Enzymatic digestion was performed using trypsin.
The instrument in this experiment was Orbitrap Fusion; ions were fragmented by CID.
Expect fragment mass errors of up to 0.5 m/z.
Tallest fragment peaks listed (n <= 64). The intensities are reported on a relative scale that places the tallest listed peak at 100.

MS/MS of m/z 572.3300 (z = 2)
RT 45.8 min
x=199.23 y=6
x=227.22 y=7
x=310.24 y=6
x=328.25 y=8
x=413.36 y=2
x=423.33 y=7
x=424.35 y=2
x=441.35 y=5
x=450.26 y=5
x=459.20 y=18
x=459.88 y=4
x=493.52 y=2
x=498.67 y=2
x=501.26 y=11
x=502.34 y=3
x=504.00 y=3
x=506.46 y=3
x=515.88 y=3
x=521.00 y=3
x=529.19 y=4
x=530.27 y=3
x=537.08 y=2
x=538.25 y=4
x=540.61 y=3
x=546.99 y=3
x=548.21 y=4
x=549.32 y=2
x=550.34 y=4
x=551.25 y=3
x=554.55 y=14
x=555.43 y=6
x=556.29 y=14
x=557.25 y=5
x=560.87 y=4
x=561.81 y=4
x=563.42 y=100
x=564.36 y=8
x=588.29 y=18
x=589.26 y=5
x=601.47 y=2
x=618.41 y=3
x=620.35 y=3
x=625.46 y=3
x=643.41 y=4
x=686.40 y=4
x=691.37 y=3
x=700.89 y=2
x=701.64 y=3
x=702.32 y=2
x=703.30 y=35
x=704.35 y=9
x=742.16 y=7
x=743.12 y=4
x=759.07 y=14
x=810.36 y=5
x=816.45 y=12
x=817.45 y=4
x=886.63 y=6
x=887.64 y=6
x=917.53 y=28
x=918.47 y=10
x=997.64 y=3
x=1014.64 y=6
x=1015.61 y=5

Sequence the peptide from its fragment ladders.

Neutral mass 1142.645 Da (precursor m/z 572.3300, 2+).

For the y series, read from the C-terminus and start from water plus a proton (19.018):
y? 501.26: +482.24 = a gap (residues unknown)
y? 588.29: +87.03 = S
y? 703.30: +115.01 = D
y? 816.45: +113.15 = L/I
y? 917.53: +101.08 = T
Taking the last y ion from MH+ leaves 226.12 = a gap consistent with E + P, or L/I + L/I

b series, read from the N-terminus, beginning at a proton (1.007):
b2 227.22: +226.21 = a gap consistent with E + P, or L/I + L/I
b3 328.25: +101.03 = T
b4 441.35: +113.10 = L/I
b5 556.29: +114.94 = D
b6 643.41: +87.12 = S
Delta mass, final b ion to full peptide (MH+ minus water): 482.23 = a gap (residues unknown)

Sequence with mass gaps: (226.21 Da)TLDS(482.24 Da). Each L may be isoleucine.

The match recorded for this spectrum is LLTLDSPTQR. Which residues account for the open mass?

226.21 Da is LL, whose residues add up to 226.168.
482.24 Da is PTQR, whose residues add up to 482.260.
Its calculated mass is 1142.630 Da, and the precursor gives 1142.645.

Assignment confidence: near certain
Ion assignments:
563.42  p-H2O^2
703.30  y6
917.53  y8
588.29  y5
459.20  y8^2
556.29  b5
816.45  y7
501.26  y4
918.47  y8 M+1
704.35  y6 M+1
328.25  b3
227.22  b2
423.33  b4-H2O
199.23  a2
310.24  b3-H2O
589.26  y5 M+1
557.25  b5 M+1
441.35  b4
817.45  y7 M+1
538.25  b5-H2O
686.40  y6-NH3
643.41  b6
502.34  y4 M+1
413.36  a4
424.35  b4-H2O M+1